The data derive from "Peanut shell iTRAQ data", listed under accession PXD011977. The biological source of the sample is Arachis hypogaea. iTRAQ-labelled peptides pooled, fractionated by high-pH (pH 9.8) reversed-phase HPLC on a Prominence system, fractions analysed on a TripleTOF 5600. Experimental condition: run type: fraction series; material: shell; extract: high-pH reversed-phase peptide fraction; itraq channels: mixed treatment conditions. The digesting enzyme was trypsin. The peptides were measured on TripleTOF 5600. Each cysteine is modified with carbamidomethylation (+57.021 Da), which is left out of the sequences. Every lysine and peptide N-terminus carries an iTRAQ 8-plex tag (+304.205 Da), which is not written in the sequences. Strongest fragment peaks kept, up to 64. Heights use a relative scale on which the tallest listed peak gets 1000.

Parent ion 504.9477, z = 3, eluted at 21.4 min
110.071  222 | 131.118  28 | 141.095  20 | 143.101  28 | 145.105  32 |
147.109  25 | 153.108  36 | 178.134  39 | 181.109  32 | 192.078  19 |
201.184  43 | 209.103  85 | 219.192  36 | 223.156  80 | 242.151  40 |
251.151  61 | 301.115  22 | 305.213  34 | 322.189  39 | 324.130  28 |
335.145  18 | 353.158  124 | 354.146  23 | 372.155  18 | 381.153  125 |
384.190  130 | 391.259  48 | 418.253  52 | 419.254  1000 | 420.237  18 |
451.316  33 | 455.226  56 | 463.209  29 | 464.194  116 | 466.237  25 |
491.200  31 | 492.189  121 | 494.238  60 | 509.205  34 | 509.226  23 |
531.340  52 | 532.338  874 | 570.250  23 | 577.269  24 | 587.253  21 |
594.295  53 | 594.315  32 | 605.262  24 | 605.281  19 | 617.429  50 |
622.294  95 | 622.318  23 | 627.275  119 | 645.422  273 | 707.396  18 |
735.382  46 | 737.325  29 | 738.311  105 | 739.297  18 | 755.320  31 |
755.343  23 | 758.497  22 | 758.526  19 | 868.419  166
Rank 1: NLILQGDAHID
Reliability: 0.99
Calculated mass: 1511.8251 Da
Error: -2.5 ppm
Explained intensity: 71%
Cleavages seen: 8 of 10
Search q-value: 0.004
Neutral mass: 1511.821 Da
Cleavage: one end was not made by the enzyme
Matched peaks:
110.071: imm H
181.109: internal-AH-28
209.103: internal-AH
223.156: internal-HI-28
242.151: internal-LQ
251.151: internal-HI
301.115: internal-QGD
305.213: intact tag
322.189: internal-AHI
324.130: internal-DAH
381.153: internal-GDAH
384.190: y3
391.259: a1
419.254: b1
455.226: y4
532.338: b2
570.250: y5
617.429: a3
627.275: y6
645.422: b3
737.325: y7-18
738.311: y7-17
755.343: y7
758.497: b4
868.419: y8